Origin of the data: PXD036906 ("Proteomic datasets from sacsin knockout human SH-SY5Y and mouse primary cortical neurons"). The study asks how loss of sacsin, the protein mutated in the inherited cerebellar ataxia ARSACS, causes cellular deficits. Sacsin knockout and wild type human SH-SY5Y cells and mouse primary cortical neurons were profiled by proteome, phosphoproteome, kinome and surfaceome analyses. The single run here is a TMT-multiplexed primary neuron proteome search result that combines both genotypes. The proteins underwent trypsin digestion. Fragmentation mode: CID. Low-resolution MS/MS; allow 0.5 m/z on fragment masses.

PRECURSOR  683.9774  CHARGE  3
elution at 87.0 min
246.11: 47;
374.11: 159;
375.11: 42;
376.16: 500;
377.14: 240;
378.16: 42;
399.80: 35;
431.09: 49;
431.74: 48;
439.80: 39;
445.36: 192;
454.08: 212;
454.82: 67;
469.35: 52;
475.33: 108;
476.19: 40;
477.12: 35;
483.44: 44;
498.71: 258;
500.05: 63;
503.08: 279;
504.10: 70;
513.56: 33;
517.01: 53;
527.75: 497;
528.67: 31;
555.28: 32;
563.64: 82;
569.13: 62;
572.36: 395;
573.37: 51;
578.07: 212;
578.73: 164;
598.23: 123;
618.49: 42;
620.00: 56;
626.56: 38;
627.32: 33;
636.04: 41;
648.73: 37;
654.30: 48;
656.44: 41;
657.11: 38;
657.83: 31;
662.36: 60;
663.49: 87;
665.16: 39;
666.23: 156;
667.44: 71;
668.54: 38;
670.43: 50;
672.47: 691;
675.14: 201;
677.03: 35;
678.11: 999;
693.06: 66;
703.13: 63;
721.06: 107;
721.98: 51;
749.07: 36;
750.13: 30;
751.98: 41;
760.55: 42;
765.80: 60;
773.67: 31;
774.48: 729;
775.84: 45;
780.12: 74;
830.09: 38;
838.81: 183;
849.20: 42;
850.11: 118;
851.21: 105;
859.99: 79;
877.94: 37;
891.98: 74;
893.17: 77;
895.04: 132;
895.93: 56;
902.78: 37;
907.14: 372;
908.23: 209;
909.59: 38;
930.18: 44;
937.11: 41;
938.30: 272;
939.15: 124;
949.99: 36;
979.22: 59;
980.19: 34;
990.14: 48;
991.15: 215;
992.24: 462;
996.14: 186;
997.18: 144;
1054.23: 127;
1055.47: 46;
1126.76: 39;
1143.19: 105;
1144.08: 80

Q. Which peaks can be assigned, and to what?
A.
  246.11 y2 +AR
  374.11 y3 +Q
  503.08 y4 +E
  666.23 y5 +Y
  780.12 y6 +N
  895.04 y7 +D
  996.14 y8 +T
  498.71 y8^2
  1143.19 y9 +F
  572.36 y9^2
  665.16 y10^2 +W
  620.00 b3 +(+229.16)-ETC(+57.02)
  721.06 b4 +T
  907.14 b5 +W
  454.08 b5^2
  1054.23 b6 +F
  527.75 b6^2
  578.07 b7^2 +T
  774.48 b10^2 +DNY
  838.81 b11^2 +E
  938.30 b13^2 +QA
  703.13 b4-18
  678.11 precursor-18^3
  375.11 y3 iso1
  504.10 y4 iso1
  721.98 b4 iso1
  895.93 y7 iso1
  908.23 b5 iso1
  997.18 y8 iso1
  1144.08 y9 iso1

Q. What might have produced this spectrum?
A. (+229.16)-ETC(+57.02)TWFTDNYEQAR
Certainty: very strong, 99%